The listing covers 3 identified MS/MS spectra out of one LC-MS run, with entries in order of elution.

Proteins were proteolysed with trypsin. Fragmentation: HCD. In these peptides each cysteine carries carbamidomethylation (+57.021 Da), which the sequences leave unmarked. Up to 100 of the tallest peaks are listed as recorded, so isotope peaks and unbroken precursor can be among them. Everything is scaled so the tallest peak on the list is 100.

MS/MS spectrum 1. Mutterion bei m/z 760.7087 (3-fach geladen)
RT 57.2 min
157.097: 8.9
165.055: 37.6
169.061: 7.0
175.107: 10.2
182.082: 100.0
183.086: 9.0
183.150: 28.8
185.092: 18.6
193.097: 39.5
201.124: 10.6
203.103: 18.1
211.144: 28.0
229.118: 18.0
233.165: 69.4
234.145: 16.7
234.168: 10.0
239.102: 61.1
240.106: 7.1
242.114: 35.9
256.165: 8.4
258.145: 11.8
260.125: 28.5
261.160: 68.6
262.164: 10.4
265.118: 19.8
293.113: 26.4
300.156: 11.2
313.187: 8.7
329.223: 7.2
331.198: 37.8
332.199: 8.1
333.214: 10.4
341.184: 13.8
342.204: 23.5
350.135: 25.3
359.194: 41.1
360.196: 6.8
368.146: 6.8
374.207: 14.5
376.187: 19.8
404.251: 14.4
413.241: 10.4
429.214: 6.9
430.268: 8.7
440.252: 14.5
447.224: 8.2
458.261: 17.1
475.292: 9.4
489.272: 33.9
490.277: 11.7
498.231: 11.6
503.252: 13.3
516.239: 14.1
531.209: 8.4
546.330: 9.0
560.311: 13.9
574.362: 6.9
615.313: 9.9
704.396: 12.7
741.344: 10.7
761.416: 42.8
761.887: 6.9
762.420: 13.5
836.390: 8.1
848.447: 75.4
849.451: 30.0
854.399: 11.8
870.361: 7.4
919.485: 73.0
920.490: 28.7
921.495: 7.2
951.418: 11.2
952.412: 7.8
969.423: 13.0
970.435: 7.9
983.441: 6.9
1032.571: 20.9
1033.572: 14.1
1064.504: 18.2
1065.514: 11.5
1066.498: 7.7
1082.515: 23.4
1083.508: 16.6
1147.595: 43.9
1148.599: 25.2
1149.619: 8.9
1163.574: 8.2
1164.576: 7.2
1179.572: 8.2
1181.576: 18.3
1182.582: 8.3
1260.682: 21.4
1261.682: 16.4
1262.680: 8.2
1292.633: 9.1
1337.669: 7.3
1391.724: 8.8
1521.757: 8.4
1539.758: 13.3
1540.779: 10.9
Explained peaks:
182.082,y1
239.102,y2
368.146,y3
531.209,y4
741.344,y6
1179.572,y10
203.103,b2
260.125,b3
359.194,b4
458.261,b5
1539.758,b16
350.135,y3-H2O
185.092,b2-H2O
242.114,b3-H2O
341.184,b4-H2O
440.252,b5-H2O
1521.757,b16-H2O
175.107,a2
331.198,a4
430.268,a5
256.165,internal-GVV
258.145,internal-TGV
374.207,internal-PIY
503.252,internal-PIYE
183.086,y1 M+1
240.106,y2 M+1
332.199,a4 M+1
360.196,b4 M+1
Peptide matches: {"TTGVVLDSGDGVTHTVPIYEGY": 0.99}
Molecular formula: C101H154N24O36; Monoisotopic mass: 2279.0958 Da; Precursor error: +3.7 ppm; Share of listed intensity explained: 30%; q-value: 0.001; Measured neutral mass: 2279.104 Da

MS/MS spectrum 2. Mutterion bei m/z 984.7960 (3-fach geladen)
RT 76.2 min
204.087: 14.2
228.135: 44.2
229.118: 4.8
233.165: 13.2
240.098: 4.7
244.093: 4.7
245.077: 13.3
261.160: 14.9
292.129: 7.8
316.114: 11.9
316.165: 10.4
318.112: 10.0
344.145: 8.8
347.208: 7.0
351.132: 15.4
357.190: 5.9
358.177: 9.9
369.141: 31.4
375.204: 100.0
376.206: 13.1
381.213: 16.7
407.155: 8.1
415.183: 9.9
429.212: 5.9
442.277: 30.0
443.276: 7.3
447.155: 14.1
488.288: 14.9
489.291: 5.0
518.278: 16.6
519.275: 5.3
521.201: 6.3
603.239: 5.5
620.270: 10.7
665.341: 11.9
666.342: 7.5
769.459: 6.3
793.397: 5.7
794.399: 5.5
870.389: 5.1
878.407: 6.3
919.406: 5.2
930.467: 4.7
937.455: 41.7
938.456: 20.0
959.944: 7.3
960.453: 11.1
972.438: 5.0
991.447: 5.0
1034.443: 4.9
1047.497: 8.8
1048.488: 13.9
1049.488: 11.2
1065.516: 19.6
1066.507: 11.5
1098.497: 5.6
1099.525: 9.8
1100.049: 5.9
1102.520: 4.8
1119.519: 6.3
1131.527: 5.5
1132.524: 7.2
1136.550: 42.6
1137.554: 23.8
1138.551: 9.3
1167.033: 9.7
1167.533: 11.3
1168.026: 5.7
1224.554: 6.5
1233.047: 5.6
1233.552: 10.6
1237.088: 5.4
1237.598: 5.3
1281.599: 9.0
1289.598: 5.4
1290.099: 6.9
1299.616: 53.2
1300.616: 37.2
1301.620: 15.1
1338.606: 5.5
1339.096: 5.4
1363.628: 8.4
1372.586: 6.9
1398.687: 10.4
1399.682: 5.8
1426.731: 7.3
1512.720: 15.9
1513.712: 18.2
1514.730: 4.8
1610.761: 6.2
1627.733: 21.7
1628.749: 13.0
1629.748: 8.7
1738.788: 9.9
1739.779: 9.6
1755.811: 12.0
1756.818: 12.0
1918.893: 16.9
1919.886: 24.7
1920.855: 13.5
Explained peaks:
381.213,y3
518.278,y4
665.341,y5
793.397,y6
937.455,y8
1065.516,y9
1136.550,y10
1299.616,y11
1398.687,y12
1512.720,y13
1627.733,y14
1755.811,y15
878.407,y15++
1918.893,y16
959.944,y16++
1167.033,y20++
228.135,b2
375.204,b3
488.288,b4
1047.497,y9-H2O
1048.488,y9-NH3
1119.519,y10-NH3
1281.599,y11-H2O
1738.788,y15-NH3
357.190,b3-H2O
358.177,b3-NH3
347.208,a3
229.118,internal-EV
233.165,internal-LF-CO
244.093,internal-QD
245.077,internal-DE
261.160,internal-LF
292.129,internal-YQ
316.114,internal-ADE
318.112,internal-MAD
344.145,internal-DEV
407.155,internal-YQD
415.183,internal-ADEV
447.155,internal-MADE
521.201,internal-YQDN
376.206,b3 M+1
489.291,b4 M+1
666.342,y5 M+1
794.399,y6 M+1
938.456,y8 M+1
960.453,y16++ M+1
1049.488,y9-NH3 M+1
1137.554,y10 M+1
1138.551,y10 M+2
1167.533,y20++ M+1
1168.026,y20++ M+2
1300.616,y11 M+1
1301.620,y11 M+2
1399.682,y12 M+1
1513.712,y13 M+1
1628.749,y14 M+1
1629.748,y14 M+2
1739.779,y15-NH3 M+1
1756.818,y15 M+1
1919.886,y16 M+1
Peptide matches: {"NLFLMADEVYQDNVYAQGSQFHSFK selected as M+1": 0.99}
Molecular formula: C134H191N33O41S; Monoisotopic mass: 2950.3596 Da; Share of listed intensity explained: 74%; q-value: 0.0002; Measured neutral mass: 2951.366 Da (M+1 peak)

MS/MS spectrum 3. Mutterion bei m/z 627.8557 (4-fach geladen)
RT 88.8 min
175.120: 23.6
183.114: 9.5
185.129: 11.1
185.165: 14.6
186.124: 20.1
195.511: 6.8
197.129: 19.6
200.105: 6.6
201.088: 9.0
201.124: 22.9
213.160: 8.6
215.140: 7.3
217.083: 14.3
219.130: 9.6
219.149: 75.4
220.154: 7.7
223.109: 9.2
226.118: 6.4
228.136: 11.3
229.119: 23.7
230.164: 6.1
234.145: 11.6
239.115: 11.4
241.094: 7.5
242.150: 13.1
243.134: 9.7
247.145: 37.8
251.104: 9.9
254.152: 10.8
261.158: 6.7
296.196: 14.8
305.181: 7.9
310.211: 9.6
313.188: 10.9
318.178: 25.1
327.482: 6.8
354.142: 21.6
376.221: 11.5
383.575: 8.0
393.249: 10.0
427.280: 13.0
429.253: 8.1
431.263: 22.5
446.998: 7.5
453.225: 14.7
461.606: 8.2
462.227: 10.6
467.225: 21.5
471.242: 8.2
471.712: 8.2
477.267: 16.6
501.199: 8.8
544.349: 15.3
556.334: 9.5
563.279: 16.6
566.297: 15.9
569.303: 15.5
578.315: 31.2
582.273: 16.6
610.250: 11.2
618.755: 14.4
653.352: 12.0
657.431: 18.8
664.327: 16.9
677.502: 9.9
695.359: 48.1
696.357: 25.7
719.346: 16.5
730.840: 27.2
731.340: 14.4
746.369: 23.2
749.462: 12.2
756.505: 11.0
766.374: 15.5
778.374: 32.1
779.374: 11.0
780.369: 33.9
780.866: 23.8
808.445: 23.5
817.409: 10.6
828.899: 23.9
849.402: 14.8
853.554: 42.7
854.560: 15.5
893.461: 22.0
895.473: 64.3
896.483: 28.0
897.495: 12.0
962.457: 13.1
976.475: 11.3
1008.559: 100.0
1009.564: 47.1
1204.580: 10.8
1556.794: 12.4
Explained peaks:
261.158,y2
318.178,y3
431.263,y4
544.349,y5
657.431,y6
756.505,y7
853.554,y8
427.280,y8++
229.119,b2
471.242,b4
653.352,b6-H2O
895.473,b8-NH3
201.124,a2
854.560,y8 M+1
896.483,b8-NH3 M+1
Peptide matches: {"VELESLLQDEQIASVPVLILGNK selected as M+1": 0.85, "none of these": 0.15}
Molecular formula: C112H191N27O37; Monoisotopic mass: 2506.3894 Da; Share of listed intensity explained: 20%; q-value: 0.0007; Measured neutral mass: 2507.394 Da (M+1 peak)